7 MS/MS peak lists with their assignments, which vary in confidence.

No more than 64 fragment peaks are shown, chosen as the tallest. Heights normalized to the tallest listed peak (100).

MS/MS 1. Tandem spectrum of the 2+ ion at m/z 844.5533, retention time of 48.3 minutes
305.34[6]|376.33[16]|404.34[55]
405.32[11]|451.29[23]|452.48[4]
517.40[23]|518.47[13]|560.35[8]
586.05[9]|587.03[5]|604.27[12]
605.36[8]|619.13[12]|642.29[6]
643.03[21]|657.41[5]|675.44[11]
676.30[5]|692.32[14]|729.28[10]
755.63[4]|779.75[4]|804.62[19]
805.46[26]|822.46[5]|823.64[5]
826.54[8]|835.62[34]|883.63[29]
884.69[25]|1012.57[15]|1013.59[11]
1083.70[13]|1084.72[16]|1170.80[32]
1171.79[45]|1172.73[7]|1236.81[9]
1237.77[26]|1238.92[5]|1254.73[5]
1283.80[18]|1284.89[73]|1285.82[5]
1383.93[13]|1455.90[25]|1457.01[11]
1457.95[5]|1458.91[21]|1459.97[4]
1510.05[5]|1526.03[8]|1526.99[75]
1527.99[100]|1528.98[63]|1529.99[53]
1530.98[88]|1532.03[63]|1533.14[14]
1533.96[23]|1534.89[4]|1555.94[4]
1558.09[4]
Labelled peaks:
ion	m/z
y1	451.29
y2	883.63
y3	1012.57
y4	1083.70
y5	1170.80
y5²⁺	586.05
y6	1283.80
y6²⁺	642.29
b1	404.34
b2	517.40
b4	675.44
b5	804.62
b6	1236.81
b6²⁺	619.13
b4-H2O	657.41
a1	376.33
b1 13C	405.32
y1 13C	452.48
b4 13C	676.30
y3 13C	1013.59
Call: [TMTpro]-VLSAEK[TMTpro]K[TMTpro] selected as M+1, 99%
Elemental formula: C58[13C]21H138N12[15N]6O20; Calculated mass: 1686.0861 Da

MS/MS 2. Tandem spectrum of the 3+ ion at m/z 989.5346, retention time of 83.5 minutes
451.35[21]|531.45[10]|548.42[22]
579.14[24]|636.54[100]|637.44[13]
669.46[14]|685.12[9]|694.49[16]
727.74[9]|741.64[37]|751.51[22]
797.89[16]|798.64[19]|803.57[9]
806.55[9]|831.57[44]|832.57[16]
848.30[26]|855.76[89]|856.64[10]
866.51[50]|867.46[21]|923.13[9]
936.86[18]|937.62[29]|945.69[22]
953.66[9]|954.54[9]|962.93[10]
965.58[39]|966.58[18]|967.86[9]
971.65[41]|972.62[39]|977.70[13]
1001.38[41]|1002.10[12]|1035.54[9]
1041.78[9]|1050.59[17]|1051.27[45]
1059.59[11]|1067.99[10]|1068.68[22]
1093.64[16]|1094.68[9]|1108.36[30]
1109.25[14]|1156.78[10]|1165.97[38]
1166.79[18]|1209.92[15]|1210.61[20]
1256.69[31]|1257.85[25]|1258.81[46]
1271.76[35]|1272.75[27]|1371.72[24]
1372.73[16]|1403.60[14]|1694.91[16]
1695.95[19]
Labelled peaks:
ion	m/z
y1	451.35
y3	636.54
y4	751.51
y5	866.51
y6	965.58
y7	1093.64
y8	1256.69
y9	1371.72
y12	1694.91
y12²⁺	848.30
y14²⁺	962.93
y16²⁺	1067.99
b2	531.45
b3	694.49
b4	831.57
b7²⁺	579.14
b8	1271.76
b9²⁺	685.12
b10²⁺	741.64
b11²⁺	797.89
b12²⁺	855.76
b14²⁺	1001.38
b15²⁺	1050.59
b16²⁺	1108.36
b17²⁺	1165.97
a4	803.57
b6 or b15-H2O²⁺	1041.78
b7 or b17-H2O²⁺	1156.78
y3 13C	637.44
b4 13C	832.57
y5 13C	867.46
y6 13C	966.58
y7 13C	1094.68
y8 13C	1257.85
b8 13C	1272.75
y9 13C	1372.73
y12 13C	1695.95
Call: [TMTpro]-LIYHPLDDPLLDYQVDDGQK[TMTpro] selected as M+1, 99%
Elemental formula: C123[13C]14H211N27[15N]4O41; Calculated mass: 2964.5730 Da

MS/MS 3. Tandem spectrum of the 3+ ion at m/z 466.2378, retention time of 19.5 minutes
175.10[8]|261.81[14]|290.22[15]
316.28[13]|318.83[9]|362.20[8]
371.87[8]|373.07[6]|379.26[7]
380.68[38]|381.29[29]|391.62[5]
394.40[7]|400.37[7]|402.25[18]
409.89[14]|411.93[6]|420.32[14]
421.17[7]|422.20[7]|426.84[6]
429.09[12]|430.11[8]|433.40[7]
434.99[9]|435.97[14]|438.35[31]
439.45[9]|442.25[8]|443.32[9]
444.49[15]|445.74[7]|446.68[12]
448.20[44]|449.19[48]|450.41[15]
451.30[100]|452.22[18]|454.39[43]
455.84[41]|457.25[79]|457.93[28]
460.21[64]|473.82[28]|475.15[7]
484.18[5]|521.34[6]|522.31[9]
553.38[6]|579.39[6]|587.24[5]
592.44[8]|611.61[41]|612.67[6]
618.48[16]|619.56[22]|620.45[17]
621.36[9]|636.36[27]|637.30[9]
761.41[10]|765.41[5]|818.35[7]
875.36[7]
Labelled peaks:
ion	m/z
y1	451.30
y2	522.31
y2²⁺	261.81
y3	579.39
y3²⁺	290.22
y4	636.36
y4²⁺	318.83
y5²⁺	362.20
y9²⁺	592.44
b5	587.24
b7	761.41
b7²⁺	381.29
b8	818.35
b8²⁺	409.89
b9	875.36
b9²⁺	438.35
b10²⁺	473.82
precursor-H2O³⁺	460.21
y1 13C	452.22
y4 13C	637.30
Call: GREDESSGGAK[TMTpro], 99%
Elemental formula: C49[13C]7H94N16[15N]2O23; Calculated mass: 1395.6915 Da

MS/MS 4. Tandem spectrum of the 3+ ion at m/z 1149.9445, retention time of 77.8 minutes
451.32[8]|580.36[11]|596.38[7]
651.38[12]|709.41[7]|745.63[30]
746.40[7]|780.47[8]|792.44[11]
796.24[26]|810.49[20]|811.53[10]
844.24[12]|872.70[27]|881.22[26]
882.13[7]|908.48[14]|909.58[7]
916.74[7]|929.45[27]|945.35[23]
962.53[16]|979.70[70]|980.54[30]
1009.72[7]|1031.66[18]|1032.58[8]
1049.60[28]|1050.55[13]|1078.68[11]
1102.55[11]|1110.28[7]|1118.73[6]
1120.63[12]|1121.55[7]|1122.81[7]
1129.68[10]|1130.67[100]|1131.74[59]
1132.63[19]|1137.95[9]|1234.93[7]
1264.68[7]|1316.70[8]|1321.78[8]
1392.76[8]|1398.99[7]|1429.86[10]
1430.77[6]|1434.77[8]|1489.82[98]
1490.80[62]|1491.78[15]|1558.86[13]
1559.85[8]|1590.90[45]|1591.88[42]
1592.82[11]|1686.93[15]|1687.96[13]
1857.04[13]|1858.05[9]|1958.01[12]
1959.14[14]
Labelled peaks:
ion	m/z
y1	451.32
y2	580.36
y3	651.38
y4	780.47
y5	908.48
y7	1078.68
y9	1264.68
y10	1392.76
y11	1489.82
y11²⁺	745.63
y12	1590.90
y12²⁺	796.24
y14²⁺	881.22
y15²⁺	916.74
y16²⁺	945.35
y17²⁺	1009.72
b6	962.53
b7	1049.60
b10	1316.70
b11	1429.86
b12	1558.86
b14	1686.93
b14²⁺	844.24
b15²⁺	872.70
b16	1857.04
b16²⁺	929.45
b17	1958.01
b25²⁺	1398.99
b7-H2O	1031.66
b8-H2O	1130.67
a8	1120.63
b17²⁺ or y6	979.70
y5 13C	909.58
b7 13C	1050.55
b8-H2O 13C	1131.74
b11 13C	1430.77
y11 13C	1490.80
b12 13C	1559.85
y12 13C	1591.88
b14 13C	1687.96
b16 13C	1858.05
b17 13C	1959.14
Call: [TMTpro]-TIGEEQSVPALEGAGLTPQDAVAQEAEK[TMTpro] selected as M+1, 95%
Elemental formula: C136[13C]14H246N34[15N]4O53; Calculated mass: 3445.8074 Da

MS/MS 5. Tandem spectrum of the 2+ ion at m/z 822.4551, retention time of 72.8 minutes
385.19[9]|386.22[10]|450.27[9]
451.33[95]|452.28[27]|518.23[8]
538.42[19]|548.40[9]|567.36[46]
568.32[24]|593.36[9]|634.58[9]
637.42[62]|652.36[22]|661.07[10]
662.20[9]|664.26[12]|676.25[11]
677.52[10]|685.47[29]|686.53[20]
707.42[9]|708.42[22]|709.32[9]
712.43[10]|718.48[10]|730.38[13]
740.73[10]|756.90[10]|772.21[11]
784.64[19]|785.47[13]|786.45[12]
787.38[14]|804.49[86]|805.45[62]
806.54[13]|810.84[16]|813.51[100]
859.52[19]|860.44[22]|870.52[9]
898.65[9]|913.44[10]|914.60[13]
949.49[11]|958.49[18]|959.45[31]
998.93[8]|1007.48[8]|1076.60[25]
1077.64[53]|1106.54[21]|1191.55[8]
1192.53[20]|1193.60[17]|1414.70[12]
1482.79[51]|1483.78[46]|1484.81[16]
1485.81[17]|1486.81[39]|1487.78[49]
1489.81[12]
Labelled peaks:
ion	m/z
y1	451.33
y2	538.42
y3	685.47
y4	784.64
y5	913.44
y6	1076.60
y7	1191.55
b1	452.28
b2	567.36
b3	730.38
b4	859.52
b5	958.49
b7	1192.53
b3-H2O	712.43
b7 13C	1193.60
Call: [TMTpro]-FDYEVFSK[TMTpro] selected as M+1, 99%
Elemental formula: C66[13C]14H117N11[15N]4O21; Calculated mass: 1641.8900 Da

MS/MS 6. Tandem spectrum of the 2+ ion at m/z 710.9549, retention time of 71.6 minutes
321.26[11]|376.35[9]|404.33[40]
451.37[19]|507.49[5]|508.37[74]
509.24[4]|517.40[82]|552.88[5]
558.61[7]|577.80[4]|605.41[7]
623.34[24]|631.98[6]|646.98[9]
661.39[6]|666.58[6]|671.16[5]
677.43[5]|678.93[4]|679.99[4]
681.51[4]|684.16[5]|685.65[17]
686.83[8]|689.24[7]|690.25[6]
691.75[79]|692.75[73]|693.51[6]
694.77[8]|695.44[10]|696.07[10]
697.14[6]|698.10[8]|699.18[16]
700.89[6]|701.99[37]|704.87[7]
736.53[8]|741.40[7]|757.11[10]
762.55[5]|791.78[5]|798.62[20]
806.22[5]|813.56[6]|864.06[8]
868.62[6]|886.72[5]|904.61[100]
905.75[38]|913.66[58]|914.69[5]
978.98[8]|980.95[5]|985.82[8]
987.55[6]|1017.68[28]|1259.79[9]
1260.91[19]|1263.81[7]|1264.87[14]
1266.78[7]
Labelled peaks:
ion	m/z
y1	451.37
y2	508.37
y3	623.34
y4	736.53
y6	904.61
y7	1017.68
b1	404.33
b2	517.40
b4	685.65
b5	798.62
b6	913.66
y3-H2O	605.41
a1	376.35
precursor-H2O²⁺	701.99
y2 13C	509.24
b4 13C	686.83
y6 13C	905.75
b6 13C	914.69
Call: [TMTpro]-VIPALN[Deamidated]GK[TMTpro], 99%
Elemental formula: C53[13C]14H115N11[15N]4O17; Calculated mass: 1419.8946 Da

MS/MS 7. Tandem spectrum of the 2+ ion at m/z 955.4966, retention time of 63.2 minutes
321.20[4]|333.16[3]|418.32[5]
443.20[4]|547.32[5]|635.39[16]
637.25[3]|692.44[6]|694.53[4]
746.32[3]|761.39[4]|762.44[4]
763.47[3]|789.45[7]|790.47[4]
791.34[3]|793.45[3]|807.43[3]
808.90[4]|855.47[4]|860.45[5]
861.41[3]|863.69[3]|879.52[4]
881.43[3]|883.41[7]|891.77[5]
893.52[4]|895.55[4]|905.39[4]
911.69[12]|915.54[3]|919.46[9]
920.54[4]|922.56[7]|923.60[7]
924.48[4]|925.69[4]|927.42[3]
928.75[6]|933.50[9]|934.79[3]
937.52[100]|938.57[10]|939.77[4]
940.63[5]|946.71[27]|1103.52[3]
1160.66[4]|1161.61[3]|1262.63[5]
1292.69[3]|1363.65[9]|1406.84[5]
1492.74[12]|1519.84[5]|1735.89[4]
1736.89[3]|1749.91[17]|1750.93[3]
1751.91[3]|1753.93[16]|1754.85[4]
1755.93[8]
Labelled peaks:
ion	m/z
y6	746.32
y11	1262.63
y12	1363.65
y13	1492.74
b1	418.32
b2	547.32
b6	920.54
b10	1406.84
b11	1519.84
b13	1735.89
b5-NH3	789.45
precursor-H2O²⁺	946.71
b5-NH3 13C	790.47
b13 13C	1736.89
Call: [TMTpro]-LETTGNEN[Deamidated]ELLSER, 80%; or [TMTpro]-LETTGN[Deamidated]ENELLSER, 5%

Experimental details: Material from Drosophila melanogaster was analysed. The study maps proteins in proximity to the receptor tyrosine kinase Alk in the Drosophila larval brain by in vivo proximity labelling with BirA*, TurboID and miniTurbo fused to endogenous Alk via CRISPR/Cas9 knock-in. Biotinylated proteins were enriched on streptavidin and quantified by multiplexed TMTpro LC-MS/MS against control brains. Streptavidin pull-down of biotinylated proteins from larval brains, on-bead LysC/trypsin digestion, TMTpro labelling, high-pH reversed-phase fractionation; nanoLC C18 on Orbitrap Fusion Lumos, data-dependent SPS-MS3 reporter quantitation. The sample: material: larval brain; extract: streptavidin pull-down of biotinylated proteins. Digestion: trypsin. The spectra come from Orbitrap Fusion Lumos, and fragmentation was by CID. Fragments were measured at unit resolution, so match them within 0.5 m/z.